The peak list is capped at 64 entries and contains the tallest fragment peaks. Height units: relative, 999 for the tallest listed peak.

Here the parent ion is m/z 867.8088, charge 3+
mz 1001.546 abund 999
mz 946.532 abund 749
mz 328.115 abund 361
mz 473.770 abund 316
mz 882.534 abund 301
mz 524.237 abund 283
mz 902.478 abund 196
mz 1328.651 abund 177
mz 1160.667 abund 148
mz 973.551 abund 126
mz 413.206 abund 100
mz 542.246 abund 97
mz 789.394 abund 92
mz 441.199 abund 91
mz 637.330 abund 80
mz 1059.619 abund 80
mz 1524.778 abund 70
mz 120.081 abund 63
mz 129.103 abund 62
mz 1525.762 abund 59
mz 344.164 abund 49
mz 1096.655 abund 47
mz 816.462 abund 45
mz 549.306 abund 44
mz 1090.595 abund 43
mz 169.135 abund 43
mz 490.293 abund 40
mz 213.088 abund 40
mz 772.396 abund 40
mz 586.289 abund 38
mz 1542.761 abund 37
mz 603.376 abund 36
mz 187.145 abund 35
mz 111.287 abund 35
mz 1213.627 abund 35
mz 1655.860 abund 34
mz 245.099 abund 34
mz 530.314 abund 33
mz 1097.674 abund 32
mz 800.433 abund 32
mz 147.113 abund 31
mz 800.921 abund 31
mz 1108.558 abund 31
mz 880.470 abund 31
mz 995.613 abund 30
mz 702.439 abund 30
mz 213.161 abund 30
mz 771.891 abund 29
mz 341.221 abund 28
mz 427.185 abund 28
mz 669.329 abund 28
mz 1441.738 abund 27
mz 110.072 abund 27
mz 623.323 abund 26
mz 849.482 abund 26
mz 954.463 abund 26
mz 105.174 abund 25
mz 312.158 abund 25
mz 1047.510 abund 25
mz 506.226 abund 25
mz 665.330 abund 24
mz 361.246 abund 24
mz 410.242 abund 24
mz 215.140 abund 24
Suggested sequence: AFIERGDLVPDDITIPM[Oxidation]VLETLK (almost certain, 99%)
Modifications: oxidation on M17 | Chemical formula: C117H193N27O37S | Calculated mass: 2600.3771 Da | Precursor mass error: +10.5 ppm | Matched intensity: 81% | Bonds covered: 14 of 22 | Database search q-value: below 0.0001 | Protein: Adenylate kinase (adk, Q72AR0) | Residues: 51-73
Peak identities:
| m/z | ion |
|---|---|
| 120.08 | Imm-F |
| 129.10 | y1-H2O |
| 147.11 | y1 |
| 187.15 | int(IT-CO) |
| 213.09 | int(PD) |
| 213.16 | int(LV) |
| 215.14 | int(IT) |
| 245.10 | int(PM[Oxidation]) |
| 312.16 | int(VPD) |
| 328.12 | int(PDD) |
| 344.16 | int(PM[Oxidation]V) |
| 361.25 | y3 |
| 427.19 | int(VPDD) |
| 441.20 | int(PDDI) |
| 473.77 | y8++ |
| 490.29 | y4 |
| 530.31 | y9++ |
| 542.25 | int(PDDIT) |
| 586.29 | int(PM[Oxidation]VLE) |
| 603.38 | y5 |
| 702.44 | y6 |
| 771.89 | b14++ |
| 772.40 | b14++ 13C |
| 789.39 | b7 |
| 800.92 | y14++ |
| 849.48 | y7 |
| 882.53 | y8-CH4SO |
| 902.48 | b8 |
| 946.53 | y8 |
| 973.55 | a9 |
| 995.61 | y9-CH4SO |
| 1001.55 | b9 |
| 1059.62 | y9 |
| 1160.67 | y10 |
| 1213.63 | b11 |
| 1328.65 | b12 |
| 1441.74 | b13 |
| 1524.78 | b14-H2O |
| 1525.76 | b14-NH3 |
| 1655.86 | b15 |

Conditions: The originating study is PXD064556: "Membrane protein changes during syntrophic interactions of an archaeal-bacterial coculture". The study's record names Nitratidesulfovibrio vulgaris str. Hildenborough and Methanococcus maripaludis S2. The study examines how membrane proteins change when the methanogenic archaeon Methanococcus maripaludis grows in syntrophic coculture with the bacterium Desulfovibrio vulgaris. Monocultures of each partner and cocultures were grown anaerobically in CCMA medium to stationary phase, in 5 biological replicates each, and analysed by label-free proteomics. Recorded for this sample: material: whole cells; medium: CCMA medium, anaerobic, 37 °C; time: stationary phase. Protease for the digest: trypsin. Fragment spectra were generated by HCD and measured on Orbitrap Exploris 480.